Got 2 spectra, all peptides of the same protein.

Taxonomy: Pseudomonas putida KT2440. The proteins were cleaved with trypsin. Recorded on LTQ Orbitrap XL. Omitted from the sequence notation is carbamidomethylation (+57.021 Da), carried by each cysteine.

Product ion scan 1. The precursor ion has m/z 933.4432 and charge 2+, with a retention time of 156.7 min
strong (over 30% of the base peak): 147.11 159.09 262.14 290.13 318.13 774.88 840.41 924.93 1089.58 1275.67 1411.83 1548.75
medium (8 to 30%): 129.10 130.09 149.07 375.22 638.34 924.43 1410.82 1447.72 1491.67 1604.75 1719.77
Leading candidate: WMTGDWGGTRTELLDK
Estimated probability: 99%
Peak labels: 262.14 is y2 | 774.88 is y14++ | 290.13 is a2 | 1548.75 is y14 | 924.93 is prec-NH3++ | 147.11 is y1 | 159.09 is imm(W) | 1275.67 is y11 | 1089.58 is y10 | 318.13 is b2 | 840.41 is y15++ | 1604.75 is b14 | 375.22 is y3 | 129.10 is y1-H2O | 1447.72 is y13 | 1719.77 is b15 | 1491.67 is b13 | 924.43 is prec-H2O++ | 638.34 is y11++ | 130.09 is y1-NH3

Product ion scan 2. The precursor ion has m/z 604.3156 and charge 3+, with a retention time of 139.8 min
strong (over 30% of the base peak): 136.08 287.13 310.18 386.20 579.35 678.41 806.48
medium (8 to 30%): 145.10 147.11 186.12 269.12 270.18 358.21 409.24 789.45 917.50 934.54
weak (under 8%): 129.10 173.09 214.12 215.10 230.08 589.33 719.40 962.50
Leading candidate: ATNVVDNYQQVGLVYK
Estimated probability: 99%
Peak labels: 136.08 is imm(Y) | 579.35 is y5 | 310.18 is y2 | 806.48 is y7 | 678.41 is y6 | 386.20 is b4 | 287.13 is b3 | 409.24 is y3 | 186.12 is NV-CO internal | 358.21 is a4 | 269.12 is b3-H2O | 789.45 is y7-NH3 | 917.50 is y8-NH3 | 147.11 is y1 | 145.10 is a2 | 270.18 is VGL internal | 173.09 is b2 | 129.10 is y1-H2O | 214.12 is NV internal | 230.08 is DN internal | 215.10 is VD internal

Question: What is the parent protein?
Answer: Carbohydrate-selective porin (oprB-I, Q88P34).

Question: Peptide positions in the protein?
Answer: WMTGDWGGTRTELLDK (36-51), ATNVVDNYQQVGLVYK (333-348).

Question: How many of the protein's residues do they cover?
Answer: Coverage 7% (32/447 residues).